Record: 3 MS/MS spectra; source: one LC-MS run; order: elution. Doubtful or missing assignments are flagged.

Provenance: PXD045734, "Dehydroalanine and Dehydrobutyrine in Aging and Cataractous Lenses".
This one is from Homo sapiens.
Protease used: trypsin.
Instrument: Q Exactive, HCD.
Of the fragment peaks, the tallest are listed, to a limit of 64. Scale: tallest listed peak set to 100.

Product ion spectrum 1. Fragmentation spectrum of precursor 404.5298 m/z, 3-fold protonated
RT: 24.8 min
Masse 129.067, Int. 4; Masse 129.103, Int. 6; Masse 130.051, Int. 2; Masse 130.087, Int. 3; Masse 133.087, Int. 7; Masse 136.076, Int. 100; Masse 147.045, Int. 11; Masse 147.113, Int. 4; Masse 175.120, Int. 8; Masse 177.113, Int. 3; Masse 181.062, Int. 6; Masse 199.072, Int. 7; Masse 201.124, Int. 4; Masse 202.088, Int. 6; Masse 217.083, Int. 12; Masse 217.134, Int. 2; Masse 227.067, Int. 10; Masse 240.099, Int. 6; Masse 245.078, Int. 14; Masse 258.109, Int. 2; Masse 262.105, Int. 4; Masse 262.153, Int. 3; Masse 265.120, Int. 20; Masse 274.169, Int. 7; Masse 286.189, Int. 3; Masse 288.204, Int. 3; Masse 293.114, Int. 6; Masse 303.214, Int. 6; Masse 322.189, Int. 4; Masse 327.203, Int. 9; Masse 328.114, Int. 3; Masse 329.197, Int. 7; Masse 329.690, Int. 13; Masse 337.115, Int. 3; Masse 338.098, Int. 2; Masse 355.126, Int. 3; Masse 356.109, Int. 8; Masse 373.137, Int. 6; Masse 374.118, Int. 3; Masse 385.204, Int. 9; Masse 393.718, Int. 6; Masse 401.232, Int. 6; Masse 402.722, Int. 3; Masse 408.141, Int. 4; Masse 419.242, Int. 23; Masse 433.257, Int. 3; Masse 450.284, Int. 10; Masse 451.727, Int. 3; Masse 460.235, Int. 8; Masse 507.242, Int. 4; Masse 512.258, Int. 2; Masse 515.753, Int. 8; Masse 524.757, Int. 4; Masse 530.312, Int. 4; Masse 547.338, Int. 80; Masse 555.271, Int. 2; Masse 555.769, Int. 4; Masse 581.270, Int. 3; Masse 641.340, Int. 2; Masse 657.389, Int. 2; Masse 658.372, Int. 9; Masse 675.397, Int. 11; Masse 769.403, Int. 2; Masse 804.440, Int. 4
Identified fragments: none made
Assignment: unidentified

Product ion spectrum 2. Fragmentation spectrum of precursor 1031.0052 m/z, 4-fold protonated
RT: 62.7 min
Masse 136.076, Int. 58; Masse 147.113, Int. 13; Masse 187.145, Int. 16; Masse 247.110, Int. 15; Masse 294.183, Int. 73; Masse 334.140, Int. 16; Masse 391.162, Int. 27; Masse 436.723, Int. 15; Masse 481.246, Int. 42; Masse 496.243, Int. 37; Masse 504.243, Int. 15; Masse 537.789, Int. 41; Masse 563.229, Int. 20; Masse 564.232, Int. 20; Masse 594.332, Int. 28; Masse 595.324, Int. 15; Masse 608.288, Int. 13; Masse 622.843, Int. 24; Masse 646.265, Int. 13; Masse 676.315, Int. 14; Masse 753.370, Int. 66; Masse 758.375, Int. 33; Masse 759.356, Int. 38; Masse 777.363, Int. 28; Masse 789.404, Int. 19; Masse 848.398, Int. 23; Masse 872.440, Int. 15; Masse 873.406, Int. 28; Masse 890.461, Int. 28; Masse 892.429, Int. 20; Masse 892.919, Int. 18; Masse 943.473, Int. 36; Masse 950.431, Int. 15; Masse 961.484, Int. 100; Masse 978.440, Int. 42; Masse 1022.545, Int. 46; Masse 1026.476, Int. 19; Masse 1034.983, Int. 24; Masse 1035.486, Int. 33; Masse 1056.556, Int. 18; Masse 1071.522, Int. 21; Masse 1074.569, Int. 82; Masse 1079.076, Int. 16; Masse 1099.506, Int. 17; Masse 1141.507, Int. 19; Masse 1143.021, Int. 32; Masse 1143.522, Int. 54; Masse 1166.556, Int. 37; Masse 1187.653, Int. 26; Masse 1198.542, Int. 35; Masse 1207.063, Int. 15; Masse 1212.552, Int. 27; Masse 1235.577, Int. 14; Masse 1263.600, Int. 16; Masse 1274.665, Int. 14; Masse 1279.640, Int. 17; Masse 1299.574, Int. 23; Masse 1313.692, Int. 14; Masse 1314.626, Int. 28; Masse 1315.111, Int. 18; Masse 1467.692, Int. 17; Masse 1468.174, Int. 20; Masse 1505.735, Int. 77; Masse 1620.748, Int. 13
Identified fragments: 147.113 is y1 +K, 294.183 is y2 +F, 496.243 is y4 +SD, 758.375 is y6 +YV, 873.406 is y7 +D, 1166.556 is y10 +HGV, 1279.640 is y11 +L, 1505.735 is y13 +PE, 753.370 is y13^2, 1620.748 is y14 +D, 978.440 is y17^2 +GDY, 1034.983 is y18^2 +L, 1099.506 is y19^2 +E, 1143.021 is y20^2 +S, 1263.600 is y22^2 +IQ, 676.315 is b6, 777.363 is b7 +T, 961.484 is b9 +LA, 1074.569 is b10 +L, 1187.653 is b11 +L, 1198.542 is y21-17^2, 759.356 is b7-18, 872.440 is b8-18, 943.473 is b9-18, 1056.556 is b10-18, 1313.692 is b13-18, 563.229 is int PC[Carbamidomethyl]SFA, 136.076 is imm. Y, 1035.486 is y18^2 isotope, 1143.522 is y20^2 isotope
Assignment: LPC[Carbamidomethyl]SFATLALLGSYTIQSELGDYDPELHGVDYVSDFK
Est. probability: 99%
Runners-up: nothing close
Mods: carbamidomethylation on C3; Chemical formula: C187H278N42O61S; Protein match: Protein 4.1 (EPB41, P11171)
Probable second peptide in the scan: YRLPSNVDQSALSC[Carbamidomethyl]SLSADGM[Oxidation]LTFC[Carbamidomethyl]GPK (3+), giving 608.288 is y5, 1026.476 is y9, 1141.507 is y10, 1212.552 is y11, 1299.574 is y12

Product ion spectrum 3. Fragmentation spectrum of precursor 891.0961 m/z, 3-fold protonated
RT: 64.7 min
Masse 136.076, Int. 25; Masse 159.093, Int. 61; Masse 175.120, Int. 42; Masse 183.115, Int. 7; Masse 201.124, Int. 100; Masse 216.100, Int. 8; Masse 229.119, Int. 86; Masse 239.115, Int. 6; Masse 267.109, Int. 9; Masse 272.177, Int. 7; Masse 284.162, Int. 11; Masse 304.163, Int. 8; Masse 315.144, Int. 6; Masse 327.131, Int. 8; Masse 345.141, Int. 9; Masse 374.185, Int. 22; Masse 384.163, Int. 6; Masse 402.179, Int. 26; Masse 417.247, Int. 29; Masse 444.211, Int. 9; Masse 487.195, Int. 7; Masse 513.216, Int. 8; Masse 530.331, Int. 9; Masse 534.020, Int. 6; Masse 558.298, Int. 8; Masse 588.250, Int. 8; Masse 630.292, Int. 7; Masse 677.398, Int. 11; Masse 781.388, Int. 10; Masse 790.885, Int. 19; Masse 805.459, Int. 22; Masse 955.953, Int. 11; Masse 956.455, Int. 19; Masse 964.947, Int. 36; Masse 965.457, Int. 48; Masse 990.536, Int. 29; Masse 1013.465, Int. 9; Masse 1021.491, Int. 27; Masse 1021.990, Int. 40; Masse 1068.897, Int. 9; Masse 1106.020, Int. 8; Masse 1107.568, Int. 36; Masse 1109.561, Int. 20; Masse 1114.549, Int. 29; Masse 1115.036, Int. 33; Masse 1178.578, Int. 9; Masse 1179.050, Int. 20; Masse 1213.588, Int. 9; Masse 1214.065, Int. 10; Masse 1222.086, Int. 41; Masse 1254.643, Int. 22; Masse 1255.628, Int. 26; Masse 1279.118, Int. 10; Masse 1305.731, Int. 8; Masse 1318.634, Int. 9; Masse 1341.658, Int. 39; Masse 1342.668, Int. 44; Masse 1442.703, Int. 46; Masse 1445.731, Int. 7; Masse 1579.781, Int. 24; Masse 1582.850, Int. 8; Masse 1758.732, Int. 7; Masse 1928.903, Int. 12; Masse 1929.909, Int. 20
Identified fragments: none made
Assignment: unknown